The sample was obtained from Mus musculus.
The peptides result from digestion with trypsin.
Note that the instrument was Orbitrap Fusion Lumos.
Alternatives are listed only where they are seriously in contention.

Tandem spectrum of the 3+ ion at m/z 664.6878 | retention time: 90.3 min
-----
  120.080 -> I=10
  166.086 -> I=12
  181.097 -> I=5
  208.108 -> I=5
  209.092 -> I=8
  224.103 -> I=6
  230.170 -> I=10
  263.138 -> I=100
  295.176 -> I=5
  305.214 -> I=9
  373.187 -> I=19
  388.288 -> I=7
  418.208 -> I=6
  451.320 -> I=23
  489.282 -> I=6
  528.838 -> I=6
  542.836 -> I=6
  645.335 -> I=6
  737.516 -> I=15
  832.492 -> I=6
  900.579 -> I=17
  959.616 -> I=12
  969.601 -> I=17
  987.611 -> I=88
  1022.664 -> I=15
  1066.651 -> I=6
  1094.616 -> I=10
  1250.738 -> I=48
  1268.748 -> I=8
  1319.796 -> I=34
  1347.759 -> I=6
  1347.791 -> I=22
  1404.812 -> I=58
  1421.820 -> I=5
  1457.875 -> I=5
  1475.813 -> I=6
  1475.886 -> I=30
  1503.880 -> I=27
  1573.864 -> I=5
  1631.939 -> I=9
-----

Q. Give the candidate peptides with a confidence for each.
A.
* (+304.21)-K(+304.21)YSPPS(+79.97)PGVQPF - 0.99

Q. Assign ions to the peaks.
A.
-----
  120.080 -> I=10 Imm-F
  166.086 -> I=12 y1+
  181.097 -> I=5 ?
  208.108 -> I=5 ?
  209.092 -> I=8 ?
  224.103 -> I=6 ?
  230.170 -> I=10 ?
  263.138 -> I=100 y2+
  295.176 -> I=5 ?
  305.214 -> I=9 intact tag
  373.187 -> I=19 y3-H2O+
  388.288 -> I=7 ?
  418.208 -> I=6 ?
  451.320 -> I=23 ?
  489.282 -> I=6 ?
  528.838 -> I=6 ?
  542.836 -> I=6 b4++
  645.335 -> I=6 ?
  737.516 -> I=15 b1+
  832.492 -> I=6 ?
  900.579 -> I=17 b2+
  959.616 -> I=12 a3+
  969.601 -> I=17 b3-H2O+
  987.611 -> I=88 b3+
  1022.664 -> I=15 ?
  1066.651 -> I=6 b4-H2O+
  1094.616 -> I=10 ?
  1250.738 -> I=48 b6-H3PO4+
  1268.748 -> I=8 ?
  1319.796 -> I=34 ?
  1347.759 -> I=6 ?
  1347.791 -> I=22 b7-H3PO4+
  1404.812 -> I=58 b8-H3PO4+
  1421.820 -> I=5 ?
  1457.875 -> I=5 ?
  1475.813 -> I=6 ?
  1475.886 -> I=30 ?
  1503.880 -> I=27 b9-H3PO4+
  1573.864 -> I=5 ?
  1631.939 -> I=9 b10-H3PO4+
-----

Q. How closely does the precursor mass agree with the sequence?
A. A theoretical m/z of 664.6878 puts the error at +0.1 ppm.